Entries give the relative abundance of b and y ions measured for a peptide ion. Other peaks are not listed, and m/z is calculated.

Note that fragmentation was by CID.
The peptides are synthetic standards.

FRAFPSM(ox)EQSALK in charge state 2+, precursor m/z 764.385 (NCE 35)
MZ = 1381.657, rel = 88, ion = b12
MZ = 1380.694, rel = 2, ion = y12
MZ = 1268.573, rel = 79, ion = b11
MZ = 1224.593, rel = 34, ion = y11
MZ = 1197.536, rel = 23, ion = b10
MZ = 1153.556, rel = 15, ion = y10
MZ = 1110.504, rel = 29, ion = b9
MZ = 1006.487, rel = 87, ion = y9
MZ = 982.445, rel = 45, ion = b8
MZ = 909.435, rel = 8, ion = y8
MZ = 853.403, rel = 22, ion = b7
MZ = 822.403, rel = 4, ion = y7
MZ = 706.367, rel = 31, ion = b6
MZ = 691.332, rel = 35, ion = b12++
MZ = 690.851, rel = 17, ion = y12++
MZ = 675.367, rel = 25, ion = y6
MZ = 634.790, rel = 21, ion = b11++
MZ = 619.335, rel = 9, ion = b5
MZ = 599.271, rel = 28, ion = b10++
MZ = 577.282, rel = 10, ion = y10++
MZ = 546.325, rel = 49, ion = y5
MZ = 522.282, rel = 100, ion = b4
MZ = 503.747, rel = 3, ion = y9++
MZ = 491.726, rel = 10, ion = b8++
MZ = 427.205, rel = 3, ion = b7++
MZ = 418.266, rel = 31, ion = y4
MZ = 375.214, rel = 16, ion = b3
MZ = 338.187, rel = 1, ion = y6++
MZ = 331.234, rel = 14, ion = y3
MZ = 304.177, rel = 28, ion = b2
MZ = 260.197, rel = 20, ion = y2

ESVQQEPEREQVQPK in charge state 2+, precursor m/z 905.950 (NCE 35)
MZ = 1664.787, rel = 1, ion = b14
MZ = 1594.818, rel = 1, ion = y13
MZ = 1567.735, rel = 100, ion = b13
MZ = 1495.750, rel = 1, ion = y12
MZ = 1439.676, rel = 37, ion = b12
MZ = 1367.691, rel = 4, ion = y11
MZ = 1340.608, rel = 11, ion = b11
MZ = 1239.633, rel = 11, ion = y10
MZ = 1212.549, rel = 12, ion = b10
MZ = 1110.590, rel = 53, ion = y9
MZ = 1083.506, rel = 5, ion = b9
MZ = 1013.537, rel = 1, ion = y8
MZ = 927.405, rel = 2, ion = b8
MZ = 884.495, rel = 14, ion = y7
MZ = 841.429, rel = 26, ion = y14++
MZ = 832.897, rel = 3, ion = b14++
MZ = 798.363, rel = 7, ion = b7
MZ = 797.913, rel = 7, ion = y13++
MZ = 784.371, rel = 3, ion = b13++
MZ = 748.379, rel = 7, ion = y12++
MZ = 728.394, rel = 4, ion = y6
MZ = 720.342, rel = 3, ion = b12++
MZ = 701.310, rel = 3, ion = b6
MZ = 684.349, rel = 6, ion = y11++
MZ = 670.807, rel = 3, ion = b11++
MZ = 620.320, rel = 1, ion = y10++
MZ = 606.778, rel = 1, ion = b10++
MZ = 599.351, rel = 6, ion = y5
MZ = 572.267, rel = 2, ion = b5
MZ = 555.799, rel = 3, ion = y9++
MZ = 542.257, rel = 1, ion = b9++
MZ = 507.272, rel = 1, ion = y8++
MZ = 471.293, rel = 3, ion = y4
MZ = 444.209, rel = 1, ion = b4
MZ = 372.224, rel = 4, ion = y3
MZ = 316.150, rel = 1, ion = b3

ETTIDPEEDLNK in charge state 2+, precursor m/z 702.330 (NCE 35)
MZ = 1274.611, rel = 1, ion = y11
MZ = 1257.548, rel = 3, ion = b11
MZ = 1173.563, rel = 8, ion = y10
MZ = 1143.505, rel = 2, ion = b10
MZ = 1072.516, rel = 8, ion = y9
MZ = 1030.421, rel = 2, ion = b9
MZ = 959.432, rel = 100, ion = y8
MZ = 915.394, rel = 2, ion = b8
MZ = 844.405, rel = 96, ion = y7
MZ = 786.352, rel = 1, ion = b7
MZ = 747.352, rel = 2, ion = y6
MZ = 618.309, rel = 4, ion = y5
MZ = 587.285, rel = 12, ion = y10++
MZ = 560.256, rel = 13, ion = b5
MZ = 536.761, rel = 2, ion = y9++
MZ = 489.267, rel = 6, ion = y4
MZ = 480.219, rel = 3, ion = y8++
MZ = 445.229, rel = 5, ion = b4
MZ = 422.706, rel = 3, ion = y7++
MZ = 374.240, rel = 2, ion = y3
MZ = 374.180, rel = 2, ion = y6++
MZ = 332.145, rel = 2, ion = b3
MZ = 261.156, rel = 2, ion = y2
MZ = 231.098, rel = 1, ion = b2